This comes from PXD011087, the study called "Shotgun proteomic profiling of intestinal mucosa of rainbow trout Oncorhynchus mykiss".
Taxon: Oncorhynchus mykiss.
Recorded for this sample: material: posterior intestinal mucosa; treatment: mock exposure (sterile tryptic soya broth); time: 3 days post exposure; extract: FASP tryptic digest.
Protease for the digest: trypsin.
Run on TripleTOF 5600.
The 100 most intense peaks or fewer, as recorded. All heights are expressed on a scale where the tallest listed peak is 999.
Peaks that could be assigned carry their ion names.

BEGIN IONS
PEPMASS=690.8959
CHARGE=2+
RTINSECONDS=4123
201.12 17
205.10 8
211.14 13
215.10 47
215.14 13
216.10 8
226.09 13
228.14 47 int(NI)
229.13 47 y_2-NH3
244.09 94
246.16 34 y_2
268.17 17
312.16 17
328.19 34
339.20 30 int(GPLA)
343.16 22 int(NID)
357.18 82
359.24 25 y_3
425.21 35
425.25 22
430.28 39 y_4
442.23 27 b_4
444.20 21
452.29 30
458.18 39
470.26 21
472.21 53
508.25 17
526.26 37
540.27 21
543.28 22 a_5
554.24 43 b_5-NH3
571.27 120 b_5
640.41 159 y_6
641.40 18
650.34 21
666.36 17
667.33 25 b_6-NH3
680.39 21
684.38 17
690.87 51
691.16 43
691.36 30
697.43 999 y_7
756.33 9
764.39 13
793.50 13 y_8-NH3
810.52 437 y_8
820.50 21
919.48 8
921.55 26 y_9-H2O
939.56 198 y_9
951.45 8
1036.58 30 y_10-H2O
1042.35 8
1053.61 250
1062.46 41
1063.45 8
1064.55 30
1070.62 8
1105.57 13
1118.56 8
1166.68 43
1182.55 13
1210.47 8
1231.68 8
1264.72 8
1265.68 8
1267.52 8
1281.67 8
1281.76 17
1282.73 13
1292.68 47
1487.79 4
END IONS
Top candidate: VNIDEIGPLALAR - high, 99%
Mods: none
Monoisotopic mass: 1379.7773 Da
Precursor error: -0.0 ppm
Intensity explained: 61%
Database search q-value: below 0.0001
Source protein: Hemoglobin subunit beta-1 (hbb1, P02142)